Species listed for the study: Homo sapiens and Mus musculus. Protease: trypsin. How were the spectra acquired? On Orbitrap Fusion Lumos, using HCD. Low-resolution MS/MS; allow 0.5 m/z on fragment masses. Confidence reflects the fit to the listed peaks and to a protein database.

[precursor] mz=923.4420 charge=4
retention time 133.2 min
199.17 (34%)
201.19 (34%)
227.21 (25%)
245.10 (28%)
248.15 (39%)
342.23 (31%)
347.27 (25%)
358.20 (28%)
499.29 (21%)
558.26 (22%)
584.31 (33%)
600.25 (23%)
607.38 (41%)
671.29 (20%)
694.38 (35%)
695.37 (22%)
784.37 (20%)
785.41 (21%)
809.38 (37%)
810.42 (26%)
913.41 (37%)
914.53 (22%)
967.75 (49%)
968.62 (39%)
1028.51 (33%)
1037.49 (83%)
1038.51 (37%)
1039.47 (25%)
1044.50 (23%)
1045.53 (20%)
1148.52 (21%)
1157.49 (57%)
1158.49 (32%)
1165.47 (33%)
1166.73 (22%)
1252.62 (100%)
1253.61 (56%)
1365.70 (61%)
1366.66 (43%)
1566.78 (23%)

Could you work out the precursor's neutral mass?
The neutral mass is 3689.739 Da, from (m/z − 1.00728) × 4.

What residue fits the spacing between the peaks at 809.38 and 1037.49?
The match is cysteine (C) with N-ethylmaleimide: gap 228.11, residue mass 228.06.

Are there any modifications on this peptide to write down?
The answer is yes: N-ethylmaleimide on C24.

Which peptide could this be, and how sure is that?
IIDLEEAEDEIEDIQQEITVLSQC(nem)DSPYVTK [0.99]

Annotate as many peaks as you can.
199.17 is a2+; 227.21 is b2+; 248.15 is y2+; 342.23 is b3+; 347.27 is y3+; 584.31 is b5+; 607.38 is y5+; 694.38 is y6+; 784.37 is b7+; 809.38 is y7+; 913.41 is b8+; 914.53 is b8+ iso1; 1028.51 is b9+; 1037.49 is y8+; 1038.51 is y8+ iso1; 1148.52 is y9-NH3+; 1157.49 is b10+; 1158.49 is b10+ iso1; 1165.47 is y9+; 1252.62 is y10+; 1253.61 is y10+ iso1; 1365.70 is y11+; 1366.66 is y11+ iso1

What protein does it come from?
Serine/threonine-protein kinase 24 (STK24, Q9Y6E0, Homo sapiens), residues 66 to 96 (shared; other genes: 1).

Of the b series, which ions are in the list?
b2, b3, b5, b7, b8, b9 and b10.